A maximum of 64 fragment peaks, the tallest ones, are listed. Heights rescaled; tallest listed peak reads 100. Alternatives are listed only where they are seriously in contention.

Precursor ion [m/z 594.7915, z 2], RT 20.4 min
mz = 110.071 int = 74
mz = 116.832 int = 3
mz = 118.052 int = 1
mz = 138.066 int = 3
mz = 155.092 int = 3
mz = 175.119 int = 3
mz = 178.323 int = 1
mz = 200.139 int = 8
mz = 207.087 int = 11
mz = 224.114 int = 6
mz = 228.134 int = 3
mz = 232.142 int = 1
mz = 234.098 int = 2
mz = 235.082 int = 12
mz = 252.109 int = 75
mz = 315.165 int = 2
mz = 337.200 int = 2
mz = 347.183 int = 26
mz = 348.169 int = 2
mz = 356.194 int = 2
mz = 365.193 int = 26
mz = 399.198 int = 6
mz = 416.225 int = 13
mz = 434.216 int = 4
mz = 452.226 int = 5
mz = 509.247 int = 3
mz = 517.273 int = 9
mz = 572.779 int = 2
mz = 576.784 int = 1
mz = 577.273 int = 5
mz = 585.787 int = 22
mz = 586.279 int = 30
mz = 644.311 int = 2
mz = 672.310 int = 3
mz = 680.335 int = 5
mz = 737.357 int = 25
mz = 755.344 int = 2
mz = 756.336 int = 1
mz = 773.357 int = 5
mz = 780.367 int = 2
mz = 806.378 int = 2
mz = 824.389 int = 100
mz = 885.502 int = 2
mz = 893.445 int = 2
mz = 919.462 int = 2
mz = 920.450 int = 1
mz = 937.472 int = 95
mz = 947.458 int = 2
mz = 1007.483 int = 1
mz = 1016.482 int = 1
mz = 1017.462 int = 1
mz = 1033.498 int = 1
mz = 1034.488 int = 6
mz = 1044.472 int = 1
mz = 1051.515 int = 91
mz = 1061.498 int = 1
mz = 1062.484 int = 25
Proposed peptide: HNISGYTPSGR
How sure: very strong
Modifications: none; Elemental formula: C50H77N17O17; Precursor error: +0.1 ppm; Intensity explained: 91%; Cleavages seen: 9 of 10; Residues whose order the peaks leave open: P8-S9
Assignments:
* 110.071 = immonium H
* 175.119 = y1
* 200.139 = int(NI-CO)
* 224.114 = a2
* 228.134 = int(NI)
* 232.142 = y2
* 234.098 = b2-H2O
* 235.082 = b2-NH3
* 252.109 = b2
* 315.165 = int(NIS)
* 337.200 = a3
* 347.183 = b3-H2O
* 348.169 = b3-NH3
* 365.193 = b3
* 399.198 = y4-NH3
* 416.225 = y4
* 434.216 = b4-H2O
* 452.226 = b4
* 509.247 = b5
* 517.273 = y5
* 585.787 = parent-H2O++
* 586.279 = parent-NH3++
* 644.311 = a6
* 672.310 = b6
* 680.335 = y6
* 737.357 = y7
* 755.344 = b7-H2O
* 756.336 = b7-NH3
* 773.357 = b7
* 806.378 = y8-H2O
* 824.389 = y8
* 919.462 = y9-H2O
* 920.450 = y9-NH3
* 937.472 = y9
* 1033.498 = y10-H2O
* 1034.488 = y10-NH3
* 1051.515 = y10

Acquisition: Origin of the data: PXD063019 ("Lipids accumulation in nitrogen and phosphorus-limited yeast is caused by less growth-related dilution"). Species in the dataset: Yarrowia lipolytica and Rhodotorula toruloides. The proteins had been digested by trypsin. Acquired with HCD fragmentation.